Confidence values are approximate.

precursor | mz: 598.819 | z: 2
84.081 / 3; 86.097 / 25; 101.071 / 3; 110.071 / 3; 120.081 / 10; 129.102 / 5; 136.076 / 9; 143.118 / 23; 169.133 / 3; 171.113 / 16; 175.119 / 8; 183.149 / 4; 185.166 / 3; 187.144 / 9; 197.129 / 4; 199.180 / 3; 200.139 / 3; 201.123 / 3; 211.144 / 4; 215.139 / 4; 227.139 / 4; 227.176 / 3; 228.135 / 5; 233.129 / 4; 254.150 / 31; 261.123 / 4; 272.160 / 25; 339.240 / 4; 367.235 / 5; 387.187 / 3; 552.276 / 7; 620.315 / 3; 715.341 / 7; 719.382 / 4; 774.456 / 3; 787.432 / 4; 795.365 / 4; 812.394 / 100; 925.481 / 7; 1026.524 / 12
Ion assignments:
  175.119 y1
  552.276 y4
  715.341 y5
  812.394 y6
  925.481 y7
  1026.524 y8
  171.113 b2
  272.160 b3
  795.365 y6-NH3
  254.150 b3-H2O
  367.235 b4-H2O
  143.118 a2
  183.149 int(LP-CO)
  187.144 int(IT-CO)
  197.129 int(IT-H2O)
  211.144 int(LP)
  215.139 int(IT)
  233.129 int(PY-CO)
  261.123 int(PY)
  86.097 imm(L/I)
  120.081 imm(F)
  136.076 imm(Y)
Sequence: GITLPYFTER 0.99
Modified residues: none; Elemental formula: C56H85N13O16; Explained intensity: 84%; Bonds covered: 6 of 9; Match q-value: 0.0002; Stretches of unproven order: G1-I2, F7-E9

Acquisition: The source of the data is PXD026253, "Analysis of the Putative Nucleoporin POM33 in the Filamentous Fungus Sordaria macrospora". The analysed material came from Sordaria macrospora. Sample details: material: mycelium; medium: biomalt maize medium (BMM), liquid; time: 3 days growth; extract: anti-TagRFP-T pulldown, in-gel tryptic digest. Protein cleavage by trypsin. Spectrometer: Q Exactive HF. Fragment m/z values are singly charged equivalents where a charge could be assigned, and as recorded otherwise.